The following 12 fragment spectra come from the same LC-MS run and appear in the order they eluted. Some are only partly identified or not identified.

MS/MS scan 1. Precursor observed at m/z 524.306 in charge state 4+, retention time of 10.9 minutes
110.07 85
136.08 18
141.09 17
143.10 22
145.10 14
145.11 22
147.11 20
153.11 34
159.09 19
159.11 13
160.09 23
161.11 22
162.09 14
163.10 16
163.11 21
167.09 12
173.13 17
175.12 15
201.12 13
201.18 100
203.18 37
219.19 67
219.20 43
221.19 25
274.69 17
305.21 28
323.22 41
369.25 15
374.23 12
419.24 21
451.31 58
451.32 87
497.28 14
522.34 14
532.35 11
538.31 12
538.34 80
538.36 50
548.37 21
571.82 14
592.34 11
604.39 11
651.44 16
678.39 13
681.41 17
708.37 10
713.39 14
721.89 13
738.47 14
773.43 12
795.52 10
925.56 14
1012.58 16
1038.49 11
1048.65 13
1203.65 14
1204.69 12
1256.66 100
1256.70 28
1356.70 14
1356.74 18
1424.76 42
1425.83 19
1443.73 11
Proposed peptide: (+304.21)-K(+304.21)GMSEDVSISK(+304.21) via the M+1 peak
ID confidence: 99%
Fragment assignments: y1 451.32, y2 538.34, y3 651.44, y4 738.47, y10 1356.70, b6 1256.66, b7++ 678.39, b8++ 721.89, b8-H2O 1424.76, b8-NH3++ 713.39

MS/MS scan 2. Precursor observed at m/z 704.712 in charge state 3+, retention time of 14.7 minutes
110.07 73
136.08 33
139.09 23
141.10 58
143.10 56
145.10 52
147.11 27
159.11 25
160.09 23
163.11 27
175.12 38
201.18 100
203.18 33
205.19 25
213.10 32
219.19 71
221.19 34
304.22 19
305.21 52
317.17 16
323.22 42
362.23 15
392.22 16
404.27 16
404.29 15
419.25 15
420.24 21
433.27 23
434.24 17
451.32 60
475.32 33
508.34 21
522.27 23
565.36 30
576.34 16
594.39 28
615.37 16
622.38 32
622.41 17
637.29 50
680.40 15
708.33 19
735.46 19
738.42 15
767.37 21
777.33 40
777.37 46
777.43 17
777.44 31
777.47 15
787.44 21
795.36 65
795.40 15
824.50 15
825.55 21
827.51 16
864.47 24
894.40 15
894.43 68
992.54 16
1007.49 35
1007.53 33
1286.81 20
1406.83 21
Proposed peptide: (+304.21)-GC(+57.02)DASVLIQSPN(+0.98)NK(+304.21)
ID confidence: 90%
Could also be: (+304.21)-GC(+57.02)DASVLIQSPNN(+0.98)K(+304.21) - 5%
Too few site-determining ions to place the modification firmly.
Fragment assignments (best match): y1 451.32, y2 565.36, y4 777.44, y5 864.47, y6 992.54, y11++ 738.42, b2 522.27, b3 637.29, b4 708.33, b5 795.36, b6 894.43, b7 1007.53, a5 767.37

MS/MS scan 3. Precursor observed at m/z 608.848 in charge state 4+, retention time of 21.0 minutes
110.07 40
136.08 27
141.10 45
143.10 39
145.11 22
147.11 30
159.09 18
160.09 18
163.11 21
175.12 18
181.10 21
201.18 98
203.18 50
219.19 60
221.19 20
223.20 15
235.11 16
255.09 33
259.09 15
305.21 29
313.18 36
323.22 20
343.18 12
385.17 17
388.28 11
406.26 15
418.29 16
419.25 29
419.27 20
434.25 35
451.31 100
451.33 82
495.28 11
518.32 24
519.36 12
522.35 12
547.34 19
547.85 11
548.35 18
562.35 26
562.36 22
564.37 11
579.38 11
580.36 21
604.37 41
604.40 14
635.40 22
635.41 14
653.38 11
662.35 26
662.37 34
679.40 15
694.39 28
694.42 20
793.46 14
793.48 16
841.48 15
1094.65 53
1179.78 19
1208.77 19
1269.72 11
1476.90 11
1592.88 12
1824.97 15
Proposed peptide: (+304.21)-ELDK(+304.21)LPTAN(+0.98)FDQK(+304.21)
ID confidence: 75%
Could also be: (+304.21)-ELDK(+304.21)LPTANFDQK(+304.21) via the M+1 peak - 20%
Deamidation and a 13C precursor both add about 1 Da.
Fragment assignments (best match): y2 579.38, y3 694.39, y4 841.48, b1 434.25, b2 547.34, b3 662.37, b4 1094.65, b5++ 604.37, b8 1476.90, y2-NH3 562.35, b7-H2O++ 694.42, a1 406.26

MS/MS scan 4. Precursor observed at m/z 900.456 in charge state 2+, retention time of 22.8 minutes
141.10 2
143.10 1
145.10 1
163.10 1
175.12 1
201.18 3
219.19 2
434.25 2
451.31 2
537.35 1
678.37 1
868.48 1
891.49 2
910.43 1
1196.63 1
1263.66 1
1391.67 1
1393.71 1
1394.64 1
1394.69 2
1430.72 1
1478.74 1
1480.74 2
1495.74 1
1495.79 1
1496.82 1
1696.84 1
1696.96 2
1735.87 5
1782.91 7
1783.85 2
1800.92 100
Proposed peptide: (+304.21)-EMLAGAALM(+15.99)DEATR via the M+1 peak
ID confidence: 35%
Fragment assignments: y1 175.12, b1 434.25, b3 678.37

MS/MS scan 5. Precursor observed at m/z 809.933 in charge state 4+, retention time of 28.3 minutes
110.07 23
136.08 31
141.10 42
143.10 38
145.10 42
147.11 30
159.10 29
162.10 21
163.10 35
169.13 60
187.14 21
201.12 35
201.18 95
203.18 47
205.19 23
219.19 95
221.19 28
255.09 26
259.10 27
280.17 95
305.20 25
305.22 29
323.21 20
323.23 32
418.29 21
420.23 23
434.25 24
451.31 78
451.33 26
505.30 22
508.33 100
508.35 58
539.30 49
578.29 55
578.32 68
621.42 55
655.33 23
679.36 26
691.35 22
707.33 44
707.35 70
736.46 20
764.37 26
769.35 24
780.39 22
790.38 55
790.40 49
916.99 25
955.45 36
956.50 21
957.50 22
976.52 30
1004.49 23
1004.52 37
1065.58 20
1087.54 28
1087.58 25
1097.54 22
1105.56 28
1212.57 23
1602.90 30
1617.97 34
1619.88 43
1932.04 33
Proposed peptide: (+304.21)-TGDETPVTISVDDGIRPN(+0.98)ASVADLGK(+304.21)
ID confidence: 70%
Fragment assignments: y1 451.31, y2 508.35, y3 621.42, y4 736.46, y13 1602.90, y15++ 916.99, y16 1932.04, b3 578.32, b4 707.35, b7 1004.52, b8 1105.56, y16-H2O++ 957.50, b5-H2O 790.38, b8-H2O 1087.54, a4 679.36, cleaved tag 305.22

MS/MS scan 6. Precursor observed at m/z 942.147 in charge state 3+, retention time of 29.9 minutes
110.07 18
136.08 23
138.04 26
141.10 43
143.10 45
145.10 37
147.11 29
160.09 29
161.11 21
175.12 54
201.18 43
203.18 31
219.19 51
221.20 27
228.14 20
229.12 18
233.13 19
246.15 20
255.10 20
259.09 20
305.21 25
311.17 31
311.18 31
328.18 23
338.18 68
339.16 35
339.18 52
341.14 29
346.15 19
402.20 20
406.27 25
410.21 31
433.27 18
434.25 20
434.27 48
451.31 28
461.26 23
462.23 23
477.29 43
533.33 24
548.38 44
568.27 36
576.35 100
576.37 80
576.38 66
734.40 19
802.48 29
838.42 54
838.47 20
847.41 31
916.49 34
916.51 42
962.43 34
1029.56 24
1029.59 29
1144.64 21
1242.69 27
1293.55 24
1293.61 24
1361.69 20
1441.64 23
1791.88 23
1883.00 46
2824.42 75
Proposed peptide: (+304.21)-TAVPENINVAAFSENDNASLATDR via the M+1 peak
ID confidence: 80%
Fragment assignments: y1 175.12, y4 462.23, b3 576.37, b5 802.48, b6 916.51, b7 1029.59, b9 1242.69, a3 548.38

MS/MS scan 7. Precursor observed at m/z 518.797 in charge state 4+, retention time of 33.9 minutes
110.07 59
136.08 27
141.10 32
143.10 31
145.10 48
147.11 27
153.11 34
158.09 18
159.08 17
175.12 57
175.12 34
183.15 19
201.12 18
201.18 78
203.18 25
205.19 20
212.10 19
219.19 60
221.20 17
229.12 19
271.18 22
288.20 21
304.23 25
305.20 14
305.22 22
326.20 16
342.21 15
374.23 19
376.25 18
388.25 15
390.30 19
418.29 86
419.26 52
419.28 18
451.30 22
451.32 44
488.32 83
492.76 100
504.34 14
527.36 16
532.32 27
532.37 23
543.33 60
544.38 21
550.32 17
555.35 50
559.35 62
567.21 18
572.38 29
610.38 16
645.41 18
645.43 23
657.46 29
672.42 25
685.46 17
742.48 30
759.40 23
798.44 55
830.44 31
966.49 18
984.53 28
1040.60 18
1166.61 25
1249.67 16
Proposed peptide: (+304.21)-IHQDADISTNLASLLR via the M+1 peak
ID confidence: 98%
Fragment assignments: y2 288.20, y4 488.32, y5 559.35, b1 418.29, b2 555.35, b3++ 342.21, b4 798.44, b6++ 492.76, y1-NH3 158.09, y2-NH3 271.18, b6-H2O 966.49, b8-H2O 1166.61, a1 390.30, a2 527.36, H immonium 110.07

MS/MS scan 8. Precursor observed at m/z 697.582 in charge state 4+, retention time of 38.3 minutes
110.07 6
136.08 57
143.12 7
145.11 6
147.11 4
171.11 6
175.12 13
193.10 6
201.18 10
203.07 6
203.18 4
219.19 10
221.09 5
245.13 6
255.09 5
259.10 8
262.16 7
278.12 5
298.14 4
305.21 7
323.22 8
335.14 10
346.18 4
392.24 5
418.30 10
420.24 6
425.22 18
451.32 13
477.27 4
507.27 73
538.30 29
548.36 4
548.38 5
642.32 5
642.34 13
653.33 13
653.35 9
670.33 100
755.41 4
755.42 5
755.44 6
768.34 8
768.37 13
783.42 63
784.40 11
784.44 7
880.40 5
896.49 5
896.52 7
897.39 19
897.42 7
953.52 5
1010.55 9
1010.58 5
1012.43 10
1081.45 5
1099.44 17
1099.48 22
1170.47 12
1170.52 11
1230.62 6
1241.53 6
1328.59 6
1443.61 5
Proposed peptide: (+304.21)-SDYLLGGYGIDSAASDEDDLYSR via the M+1 peak
ID confidence: 99%
Fragment assignments: y1 175.12, y3 425.22, y4 538.30, y5 653.33, y6 768.34, y7 897.39, y8 1012.43, y9 1099.44, y10 1170.47, y11 1241.53, y13 1443.61, b1 392.24, b2 507.27, b3 670.33, b4 783.42, b5 896.49, b6 953.52, b7 1010.55, b9 1230.62, y2-NH3 245.13, y9-H2O 1081.45, a3 642.34, a4 755.42, LG-CO internal 143.12, LG internal 171.11, DS internal 203.07, GGY internal 278.12, GGYG internal 335.14, Y immonium 136.08, cleaved tag 305.21

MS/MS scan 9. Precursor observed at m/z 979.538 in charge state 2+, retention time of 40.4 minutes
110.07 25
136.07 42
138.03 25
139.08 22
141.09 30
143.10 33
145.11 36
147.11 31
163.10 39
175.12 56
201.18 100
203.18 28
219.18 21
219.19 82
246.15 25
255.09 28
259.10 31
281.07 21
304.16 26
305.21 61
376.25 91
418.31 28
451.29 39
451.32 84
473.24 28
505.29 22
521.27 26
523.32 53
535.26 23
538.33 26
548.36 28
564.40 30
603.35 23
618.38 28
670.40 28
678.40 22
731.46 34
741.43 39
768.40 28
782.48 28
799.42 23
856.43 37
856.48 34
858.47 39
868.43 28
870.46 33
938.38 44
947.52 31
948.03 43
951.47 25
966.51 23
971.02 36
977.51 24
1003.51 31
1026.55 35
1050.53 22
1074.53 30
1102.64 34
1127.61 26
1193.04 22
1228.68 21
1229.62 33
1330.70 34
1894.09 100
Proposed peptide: (+304.21)-AFFADFATAM(+15.99)IK(+304.21) via the M+1 peak
ID confidence: 99%
Fragment assignments: y1 451.32, y2 564.40, y4 782.48, b1 376.25, b2 523.32, b3 670.40, b4 741.43, b6 1003.51

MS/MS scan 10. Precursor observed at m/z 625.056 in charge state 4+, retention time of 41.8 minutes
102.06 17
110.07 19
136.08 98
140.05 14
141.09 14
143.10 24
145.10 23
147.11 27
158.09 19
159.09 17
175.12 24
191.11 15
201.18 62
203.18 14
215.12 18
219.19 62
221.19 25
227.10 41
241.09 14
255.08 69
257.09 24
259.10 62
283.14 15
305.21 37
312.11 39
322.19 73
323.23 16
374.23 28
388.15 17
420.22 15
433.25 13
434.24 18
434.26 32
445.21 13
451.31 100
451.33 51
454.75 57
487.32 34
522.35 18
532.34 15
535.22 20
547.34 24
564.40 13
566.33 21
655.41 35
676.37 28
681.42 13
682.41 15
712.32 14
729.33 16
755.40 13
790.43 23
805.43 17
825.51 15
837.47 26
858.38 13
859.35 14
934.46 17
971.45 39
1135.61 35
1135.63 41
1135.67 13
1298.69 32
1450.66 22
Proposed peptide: (+304.21)-ELEEEIENMGGHLNAYTSR via the M+1 peak
ID confidence: 25%
Could also be: (+304.21)-ELEEEIENMGGHLN(+0.98)AYTSR - 20%
Deamidation and a 13C precursor both add about 1 Da.
Fragment assignments (best match): y1 175.12, b1 434.26, b2 547.34, b3 676.37, b4 805.43, b5 934.46, y1-NH3 158.09, E immonium 102.06, H immonium 110.07, Y immonium 136.08, cleaved tag 305.21

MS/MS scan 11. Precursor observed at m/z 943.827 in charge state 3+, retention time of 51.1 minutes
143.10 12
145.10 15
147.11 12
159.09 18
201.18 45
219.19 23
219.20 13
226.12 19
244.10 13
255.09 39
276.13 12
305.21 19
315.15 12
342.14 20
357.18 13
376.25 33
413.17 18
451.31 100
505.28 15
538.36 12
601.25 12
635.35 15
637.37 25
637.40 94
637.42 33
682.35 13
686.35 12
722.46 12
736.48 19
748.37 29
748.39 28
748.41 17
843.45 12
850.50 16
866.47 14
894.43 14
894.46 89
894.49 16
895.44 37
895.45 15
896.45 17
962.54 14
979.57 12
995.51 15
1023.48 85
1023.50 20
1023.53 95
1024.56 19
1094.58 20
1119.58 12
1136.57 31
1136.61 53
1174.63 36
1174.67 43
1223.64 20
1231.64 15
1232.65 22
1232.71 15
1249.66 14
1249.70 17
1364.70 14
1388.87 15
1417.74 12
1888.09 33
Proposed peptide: (+304.21)-AEENFQILDQLEDENVWK(+304.21) via the M+1 peak
ID confidence: 98%
Fragment assignments: y1 451.31, y2 637.40, y4 850.50, y5 979.57, y6 1094.58, y7 1223.64, b1 376.25, b4 748.37, b5 895.45, b6 1023.50, b7 1136.61, b8 1249.66, b9 1364.70, y5-NH3 962.54, y12-H2O++ 894.46, b8-H2O 1231.64, b8-NH3 1232.65, a6 995.51, W immonium 159.09, cleaved tag 305.21, b5 13C 896.45

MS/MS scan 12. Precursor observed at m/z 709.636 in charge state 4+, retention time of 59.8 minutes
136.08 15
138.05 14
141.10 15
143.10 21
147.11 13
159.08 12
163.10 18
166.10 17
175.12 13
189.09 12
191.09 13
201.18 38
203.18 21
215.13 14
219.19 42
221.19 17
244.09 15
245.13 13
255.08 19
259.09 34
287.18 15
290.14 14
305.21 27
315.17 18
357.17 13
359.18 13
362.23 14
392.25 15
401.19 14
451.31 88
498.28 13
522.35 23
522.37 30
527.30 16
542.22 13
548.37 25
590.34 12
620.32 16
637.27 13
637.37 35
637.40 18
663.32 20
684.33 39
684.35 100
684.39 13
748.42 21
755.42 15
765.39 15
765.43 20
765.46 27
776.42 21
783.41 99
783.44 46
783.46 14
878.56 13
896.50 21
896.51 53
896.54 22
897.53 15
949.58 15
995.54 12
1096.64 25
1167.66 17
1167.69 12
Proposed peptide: (+304.21)-SYEVLVTDAAN(+0.98)SLAFALQDAK(+304.21)
ID confidence: 55%
Could also be: (+304.21)-SYEVLVTDAANSLAFALQDAK(+304.21) via the M+1 peak - 35%
Deamidation and a 13C precursor both add about 1 Da.
Fragment assignments (best match): y1 451.31, y2 522.35, y3 637.37, y4 765.43, y6 949.58, y8 1167.66, y10++ 684.39, b1 392.25, b3 684.35, b4 783.41, b5 896.50, b7 1096.64, y4-NH3 748.42, b4-H2O 765.39, a2 527.30, LQD internal 357.17, Y immonium 136.08

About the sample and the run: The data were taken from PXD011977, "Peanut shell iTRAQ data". Material from Arachis hypogaea was analysed. Cleaved with trypsin. Instrument for these spectra: TripleTOF 5600.